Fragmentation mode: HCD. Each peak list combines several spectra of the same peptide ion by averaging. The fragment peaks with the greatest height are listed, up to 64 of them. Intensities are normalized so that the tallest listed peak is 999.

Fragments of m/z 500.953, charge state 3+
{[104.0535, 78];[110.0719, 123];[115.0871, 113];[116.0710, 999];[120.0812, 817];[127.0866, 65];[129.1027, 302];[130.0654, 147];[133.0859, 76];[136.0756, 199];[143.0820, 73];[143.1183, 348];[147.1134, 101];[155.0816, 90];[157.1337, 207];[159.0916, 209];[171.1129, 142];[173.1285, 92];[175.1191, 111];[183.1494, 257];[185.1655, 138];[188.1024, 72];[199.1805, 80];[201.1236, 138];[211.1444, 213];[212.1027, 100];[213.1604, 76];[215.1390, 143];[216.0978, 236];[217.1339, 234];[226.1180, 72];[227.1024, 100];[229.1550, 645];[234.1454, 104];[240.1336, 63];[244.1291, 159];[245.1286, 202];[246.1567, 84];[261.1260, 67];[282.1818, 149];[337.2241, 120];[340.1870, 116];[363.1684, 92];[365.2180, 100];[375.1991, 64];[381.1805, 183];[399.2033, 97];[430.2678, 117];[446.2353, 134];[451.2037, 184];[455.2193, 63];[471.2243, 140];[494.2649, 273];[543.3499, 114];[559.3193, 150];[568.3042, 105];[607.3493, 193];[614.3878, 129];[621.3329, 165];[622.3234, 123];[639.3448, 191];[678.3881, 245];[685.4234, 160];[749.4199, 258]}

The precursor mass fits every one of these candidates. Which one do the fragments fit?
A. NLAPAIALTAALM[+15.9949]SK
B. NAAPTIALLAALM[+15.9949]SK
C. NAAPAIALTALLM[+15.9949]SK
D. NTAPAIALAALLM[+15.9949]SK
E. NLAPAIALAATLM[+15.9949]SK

The peptide is NTAPAIALAALLM[+15.9949]SK (D).

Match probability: 99%
Peak identities: 104.0535 imm(M) | 129.1027 y_1-18 | 147.1134 y_1 | 188.1024 a_2 | 216.0978 b_2 | 234.1454 y_2 | 240.1336 int(APA) | 282.1818 int(PAI) | 363.1684 y_3-18 | 381.1805 y_3 | 430.2678 y_4-64 | 455.2193 b_5 | 494.2649 y_4 | 543.3499 y_5-64 | 568.3042 b_6 | 607.3493 y_5 | 614.3878 y_6-64 | 621.3329 b_7-18 | 622.3234 b_7-17 | 639.3448 b_7 | 678.3881 y_6 | 685.4234 y_7-64 | 749.4199 y_7